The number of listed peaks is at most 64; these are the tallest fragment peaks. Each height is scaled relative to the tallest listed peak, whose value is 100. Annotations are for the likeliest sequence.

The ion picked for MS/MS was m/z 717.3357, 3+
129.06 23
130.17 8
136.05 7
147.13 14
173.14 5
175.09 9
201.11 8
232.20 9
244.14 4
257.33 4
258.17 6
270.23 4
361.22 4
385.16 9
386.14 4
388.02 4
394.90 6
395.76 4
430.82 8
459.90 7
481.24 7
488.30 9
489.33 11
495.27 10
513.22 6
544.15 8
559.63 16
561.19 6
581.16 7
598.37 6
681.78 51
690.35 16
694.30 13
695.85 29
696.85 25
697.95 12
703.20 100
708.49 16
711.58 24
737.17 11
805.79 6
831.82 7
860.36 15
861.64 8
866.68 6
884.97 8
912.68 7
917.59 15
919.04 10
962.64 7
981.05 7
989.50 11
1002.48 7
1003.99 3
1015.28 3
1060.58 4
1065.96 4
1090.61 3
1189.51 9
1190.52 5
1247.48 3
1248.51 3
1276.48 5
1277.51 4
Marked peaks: no ion series assigned
Sequence: unknown

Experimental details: The peptides come from proteins digested with trypsin. Acquisition: HCD on Orbitrap Fusion. Fragment masses are of low resolution, good to about 0.5 m/z.